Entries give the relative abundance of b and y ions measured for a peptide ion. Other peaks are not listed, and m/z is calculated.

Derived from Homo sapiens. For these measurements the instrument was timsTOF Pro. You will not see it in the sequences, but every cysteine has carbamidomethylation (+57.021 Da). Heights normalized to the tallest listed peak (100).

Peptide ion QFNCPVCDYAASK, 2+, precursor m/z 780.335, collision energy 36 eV
654.309  88 y6+
746.329  100 b6+
814.340  67 y7+
913.408  40 y8+
1010.461  68 y9+

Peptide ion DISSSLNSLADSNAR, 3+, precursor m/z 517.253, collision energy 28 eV
447.231  100 y4+
490.214  30 b5+
562.258  48 y5+
633.295  63 y6+
746.379  36 y7+
804.373  27 b8+
833.411  31 y8+
947.454  5 y9+

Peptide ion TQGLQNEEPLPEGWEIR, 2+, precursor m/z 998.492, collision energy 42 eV
230.114  26 b2+
287.135  63 b3+
288.203  53 y2+
400.219  63 b4+
417.246  63 y3+
528.278  48 b5+
603.325  30 y4+
642.321  43 b6+
660.346  24 y5+
771.363  35 b7+
789.389  24 y6+
886.442  43 y7+
900.406  55 b8+
999.526  100 y8+
1096.579  55 y9+
1110.543  62 b10+
1225.621  35 y10+
1336.638  40 b12+
1354.664  52 y11+
1468.707  11 y12+

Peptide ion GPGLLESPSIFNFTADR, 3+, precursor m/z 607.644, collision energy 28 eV
305.153  100 y5++
325.187  43 b4+
361.183  51 y3+
462.231  53 y4+
567.314  44 b6+
609.299  69 y5+
627.809  26 y11++
654.346  53 b7+
723.342  59 y6+
751.398  41 b8+
838.430  54 b9+
870.410  64 y7+
951.515  83 b10+
1070.526  15 y9+
1098.583  31 b11+

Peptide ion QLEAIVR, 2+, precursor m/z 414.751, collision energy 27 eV
274.187  24 y2+
371.193  13 b3+
387.271  26 y3+
442.230  25 b4+
458.309  79 y4+
587.351  100 y5+
654.382  9 b6+
700.435  32 y6+

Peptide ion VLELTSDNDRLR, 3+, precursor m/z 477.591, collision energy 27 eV
288.203  34 y2+
337.191  20 y5++
342.202  14 b3+
394.704  20 y6++
438.220  15 y7++
444.304  20 y3+
488.744  28 y8++
545.286  24 y9++
609.807  100 y10++
666.349  30 y11++
673.374  15 y5+
788.401  8 y6+
875.433  11 y7+
976.481  18 y8+
1143.564  8 b10+

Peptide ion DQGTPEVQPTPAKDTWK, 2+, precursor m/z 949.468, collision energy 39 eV
244.093  59 b2+
434.240  100 y3+
677.362  83 y5+
727.326  93 b7+
845.452  50 y7+
1043.552  49 y9+
1053.485  90 b10+
1171.611  37 y10+
1496.774  9 y13+

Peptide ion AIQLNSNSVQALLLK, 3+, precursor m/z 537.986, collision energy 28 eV
313.187  91 b3+
373.281  80 y3+
426.271  29 b4+
557.402  100 y5+
685.461  42 y6+
871.561  76 y8+

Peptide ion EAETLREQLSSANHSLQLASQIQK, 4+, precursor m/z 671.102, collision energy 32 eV
275.171  60 y2+
388.255  28 y3+
394.237  83 y7++
415.206  93 b7++
458.267  59 y8++
479.235  41 b8++
516.314  100 y4+
603.346  99 y5+
626.854  59 y11++
674.383  36 y6+
700.362  60 b6+
719.394  72 y13++
762.910  83 y14++
787.467  81 y7+
806.426  51 y15++
829.405  72 b7+
862.968  79 y16++
915.526  55 y8+
947.966  40 b17++
957.464  69 b8+
991.519  82 y18++
1004.508  57 b18++
1028.610  38 y9+
1115.642  36 y10+